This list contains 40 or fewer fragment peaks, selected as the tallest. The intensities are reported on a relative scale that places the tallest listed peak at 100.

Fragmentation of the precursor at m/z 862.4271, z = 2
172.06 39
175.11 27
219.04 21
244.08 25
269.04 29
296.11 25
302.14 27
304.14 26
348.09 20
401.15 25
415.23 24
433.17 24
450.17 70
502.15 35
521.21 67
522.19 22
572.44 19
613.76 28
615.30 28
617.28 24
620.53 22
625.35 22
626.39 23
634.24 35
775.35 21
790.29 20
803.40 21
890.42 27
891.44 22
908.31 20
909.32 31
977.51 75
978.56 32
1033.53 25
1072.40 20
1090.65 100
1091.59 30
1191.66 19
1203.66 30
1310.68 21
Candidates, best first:
- (+43.01)-QYDAIISSTSITPER (fairly high)
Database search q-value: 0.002 | Neutral mass: 1722.840 Da | Residues the ladder does not order: Y2-D3, T9-S10
Fragment matches: 172.06 (b1), 175.11 (y1), 304.14 (y2), 401.15 (y3), 433.17 (b3-NH3), 450.17 (b3), 502.15 (y4), 521.21 (b4), 522.19 (b4 13C), 615.30 (y5), 617.28 (b5-NH3), 634.24 (b5), 803.40 (y7), 890.42 (y8), 977.51 (y9), 978.56 (y9 13C), 1090.65 (y10), 1091.59 (y10 13C), 1203.66 (y11)

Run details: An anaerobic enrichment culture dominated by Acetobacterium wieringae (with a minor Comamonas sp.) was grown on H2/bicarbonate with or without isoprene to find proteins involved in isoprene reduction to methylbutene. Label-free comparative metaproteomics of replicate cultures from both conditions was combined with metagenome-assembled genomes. Recorded for this sample: organism: enrichment culture (Acetobacterium wieringae and Comamonas sp.); material: cells; medium: H2/bicarbonate minimal medium; treatment: isoprene; time: 10 days. The sample was digested using trypsin. Precursors were fragmented using HCD; instrument: Orbitrap Fusion Lumos. Fragment tolerance: 0.5 m/z.